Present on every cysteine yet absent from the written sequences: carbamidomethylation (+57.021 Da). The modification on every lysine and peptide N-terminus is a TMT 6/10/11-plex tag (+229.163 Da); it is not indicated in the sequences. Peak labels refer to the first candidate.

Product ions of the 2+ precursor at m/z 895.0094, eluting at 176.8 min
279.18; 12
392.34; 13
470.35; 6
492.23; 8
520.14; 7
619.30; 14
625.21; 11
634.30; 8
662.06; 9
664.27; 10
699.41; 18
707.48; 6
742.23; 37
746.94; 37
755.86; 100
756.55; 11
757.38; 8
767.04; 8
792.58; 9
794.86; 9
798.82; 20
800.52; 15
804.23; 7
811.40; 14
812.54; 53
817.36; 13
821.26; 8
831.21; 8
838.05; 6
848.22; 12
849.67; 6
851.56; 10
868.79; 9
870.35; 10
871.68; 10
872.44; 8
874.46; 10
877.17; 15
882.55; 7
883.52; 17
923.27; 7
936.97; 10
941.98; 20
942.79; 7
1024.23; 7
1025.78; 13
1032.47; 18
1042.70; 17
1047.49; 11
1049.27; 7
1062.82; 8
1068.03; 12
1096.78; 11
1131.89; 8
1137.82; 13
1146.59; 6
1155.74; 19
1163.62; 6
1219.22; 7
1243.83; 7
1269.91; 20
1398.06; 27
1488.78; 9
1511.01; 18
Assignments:
279.18,y_2
392.34,y_3
520.14,y_4
634.30,y_5
742.23,b_6
1025.78,b_9-NH3
1042.70,b_9
1047.49,y_9
1137.82,b_10-H2O
1146.59,y_10
1155.74,b_10
1269.91,b_11
1398.06,b_12
1488.78,y_14
1511.01,b_13
Putative peptide: ALGTAVQATLNQLLM(ox) [99%]
Modified residues: oxidation on M15 | Molecular formula: C75[13C]4H138N19[15N]O24S | Precursor mass error: +1.4 ppm | Intensity explained: 26% | Bond coverage: 8 of 14 | Protein's organism: Paratrimastix pyriformis

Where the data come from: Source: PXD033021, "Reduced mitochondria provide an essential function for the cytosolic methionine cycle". The biological material was derived from Paratrimastix pyriformis. Experimental condition: material: cells; tmt channels: differential centrifugation subcellular fractions (LOPIT). The peptides result from digestion with trypsin. Mass spectrometer: Orbitrap Fusion. Fragmentation method: CID. Fragments were measured at unit resolution, so match them within 0.5 m/z.